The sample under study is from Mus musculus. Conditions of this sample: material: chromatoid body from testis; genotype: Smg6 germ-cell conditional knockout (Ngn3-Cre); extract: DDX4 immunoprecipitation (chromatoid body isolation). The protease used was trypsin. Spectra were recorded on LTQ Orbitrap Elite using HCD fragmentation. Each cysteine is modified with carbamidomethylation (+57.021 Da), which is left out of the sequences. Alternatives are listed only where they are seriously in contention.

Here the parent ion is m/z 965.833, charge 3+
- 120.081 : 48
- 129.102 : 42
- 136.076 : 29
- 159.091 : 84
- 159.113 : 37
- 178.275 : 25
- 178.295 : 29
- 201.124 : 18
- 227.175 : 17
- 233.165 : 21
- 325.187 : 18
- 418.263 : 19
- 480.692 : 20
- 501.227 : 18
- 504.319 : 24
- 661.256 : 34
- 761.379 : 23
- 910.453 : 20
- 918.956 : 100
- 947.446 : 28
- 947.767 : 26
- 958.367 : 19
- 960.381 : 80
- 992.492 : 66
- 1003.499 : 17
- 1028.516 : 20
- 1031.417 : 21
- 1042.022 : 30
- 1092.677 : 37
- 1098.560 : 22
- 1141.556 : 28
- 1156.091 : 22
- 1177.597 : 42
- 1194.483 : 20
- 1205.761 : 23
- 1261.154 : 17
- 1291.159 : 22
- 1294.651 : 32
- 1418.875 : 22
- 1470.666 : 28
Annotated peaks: 120.081: immonium F, 129.102: y1-H2O, 201.124: y4-NH3²⁺, 233.165: a2, 325.187: internal-PIN, 418.263: y4, 910.453: y18-NH3²⁺, 918.956: y18²⁺, 992.492: y19²⁺, 1042.022: y20²⁺, 1098.560: y21²⁺
Best match: LFDPINLVFPPGGRNPPSSDELDGITK - uncertain, 60%; else anything else - uncertain, 40%
Observed mass: 2894.477 Da